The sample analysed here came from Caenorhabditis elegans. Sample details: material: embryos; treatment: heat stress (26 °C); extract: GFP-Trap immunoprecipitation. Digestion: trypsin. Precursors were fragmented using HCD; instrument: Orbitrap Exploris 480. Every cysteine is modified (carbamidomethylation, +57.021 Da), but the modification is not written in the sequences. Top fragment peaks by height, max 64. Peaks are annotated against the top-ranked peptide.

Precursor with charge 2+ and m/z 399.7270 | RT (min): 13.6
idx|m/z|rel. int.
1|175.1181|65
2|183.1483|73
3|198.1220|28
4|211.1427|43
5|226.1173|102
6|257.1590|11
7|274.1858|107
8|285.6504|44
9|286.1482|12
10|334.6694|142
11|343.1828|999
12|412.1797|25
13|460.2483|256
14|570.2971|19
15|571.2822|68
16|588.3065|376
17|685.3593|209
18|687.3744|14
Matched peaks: 175.1181 y1, 274.1858 y2, 460.2483 y4, 588.3065 y5, 685.3593 y6, 343.1828 y6^2, 211.1427 b2, 257.1590 y2-17, 570.2971 y5-18, 571.2822 y5-17, 285.6504 y5-18^2, 334.6694 y6-17^2, 183.1483 a2, 198.1220 int PQ-28, 226.1173 int PQ, 412.1797 int PQGE
First choice: LPQGEVR
Est. probability: 99%
Modified residues: none | Formula: C34H59N11O11 | Calculated monoisotopic mass: 797.4396 Da | Bond coverage: 5 of 6 | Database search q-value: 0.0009 | Protein: Vitellogenin-5 (vit-5, P06125) | Protein's organism: Caenorhabditis elegans